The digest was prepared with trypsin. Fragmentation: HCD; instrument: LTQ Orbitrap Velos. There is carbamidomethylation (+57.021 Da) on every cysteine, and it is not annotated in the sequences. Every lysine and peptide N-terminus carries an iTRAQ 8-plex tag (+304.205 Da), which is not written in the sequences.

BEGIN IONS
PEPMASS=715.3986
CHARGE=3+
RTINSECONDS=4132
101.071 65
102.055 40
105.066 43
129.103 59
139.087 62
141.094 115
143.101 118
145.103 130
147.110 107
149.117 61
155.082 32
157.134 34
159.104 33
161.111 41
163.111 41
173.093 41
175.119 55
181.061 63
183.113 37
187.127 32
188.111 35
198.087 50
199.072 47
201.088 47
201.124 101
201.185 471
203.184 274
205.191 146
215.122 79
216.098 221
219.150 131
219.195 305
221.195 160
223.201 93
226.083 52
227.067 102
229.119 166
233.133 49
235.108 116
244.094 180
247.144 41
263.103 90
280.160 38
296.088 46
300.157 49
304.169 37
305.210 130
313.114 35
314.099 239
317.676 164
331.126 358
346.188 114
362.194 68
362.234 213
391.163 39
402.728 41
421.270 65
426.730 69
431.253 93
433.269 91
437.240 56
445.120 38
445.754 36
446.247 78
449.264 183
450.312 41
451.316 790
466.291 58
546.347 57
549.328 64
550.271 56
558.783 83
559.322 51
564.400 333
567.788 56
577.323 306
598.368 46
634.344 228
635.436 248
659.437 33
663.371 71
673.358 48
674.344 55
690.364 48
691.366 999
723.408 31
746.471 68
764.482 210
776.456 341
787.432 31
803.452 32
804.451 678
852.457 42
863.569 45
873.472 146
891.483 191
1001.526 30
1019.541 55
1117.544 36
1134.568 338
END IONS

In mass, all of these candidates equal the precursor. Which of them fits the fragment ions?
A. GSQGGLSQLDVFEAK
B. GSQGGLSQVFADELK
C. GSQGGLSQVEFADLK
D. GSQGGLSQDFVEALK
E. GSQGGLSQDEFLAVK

The peptide is GSQGGLSQDFVEALK (D). Matching b and y ions: 9 for A, 10 for B, 10 for C, 13 for D and 10 for E.

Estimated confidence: 0.99
Fragment ions:
imm(Q)	101.07
imm(E)	102.06
EA-CO internal	173.09
LS-H2O internal	183.11
SQ-H2O internal	198.09
EA internal	201.09
LS internal	201.12
SQ internal	216.10
FV-CO internal	219.15
VE internal	229.12
DF-CO internal	235.11
QD internal	244.09
FV internal	247.14
DF internal	263.10
VEA internal	300.16
whole tag	305.21
SQD-H2O internal	313.11
SQD internal	331.13
b1	362.23
QDF internal	391.16
a2	421.27
b2-H2O	431.25
b2	449.26
y1	451.32
a3	549.33
y2	564.40
b3	577.32
b4	634.34
y3	635.44
a5	663.37
b5-H2O	673.36
b5-NH3	674.34
b5	691.37
y4-H2O	746.47
y4	764.48
a6	776.46
b6-NH3	787.43
b6	804.45
b7-H2O	873.47
b7	891.48
b8-H2O	1001.53
b8	1019.54
b9-NH3	1117.54
b9	1134.57